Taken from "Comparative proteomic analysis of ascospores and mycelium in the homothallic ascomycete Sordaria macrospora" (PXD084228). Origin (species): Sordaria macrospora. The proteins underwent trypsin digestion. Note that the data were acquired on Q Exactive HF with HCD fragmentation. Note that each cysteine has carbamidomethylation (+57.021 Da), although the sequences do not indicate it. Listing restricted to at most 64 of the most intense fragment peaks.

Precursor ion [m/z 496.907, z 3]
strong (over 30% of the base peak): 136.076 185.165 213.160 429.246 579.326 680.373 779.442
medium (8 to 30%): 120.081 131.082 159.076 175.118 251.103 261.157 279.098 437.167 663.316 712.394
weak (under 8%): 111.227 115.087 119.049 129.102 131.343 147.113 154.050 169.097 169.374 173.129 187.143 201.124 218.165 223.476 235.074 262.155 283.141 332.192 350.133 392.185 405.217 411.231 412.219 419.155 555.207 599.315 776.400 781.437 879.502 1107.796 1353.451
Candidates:
- SAYDYLLSM[Oxidation]PANK [99%]
Monoisotopic mass: 1487.6966 Da; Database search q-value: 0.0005; Protein match: FAD-binding PCMH-type domain-containing protein (SMACR_07193, A0A8S8ZNW0); Order not fixed by the main ion series: S1-A2, Y3-D4, Y5-L6, S8-M9
Peak identities:
y1-H2O+: 129.102
y2++: 131.082
imm(Y): 136.076
y1+: 147.113
b2+: 159.076
y2+: 261.157
internal PAN: 283.141
y3+: 332.192
internal AYD: 350.133
internal DYL: 392.185
y4-NH3+: 412.219
b4-H2O+: 419.155
y4+: 429.246
b4+: 437.167
y6-CH4SO+: 599.315
y6+: 663.316
y7+: 776.400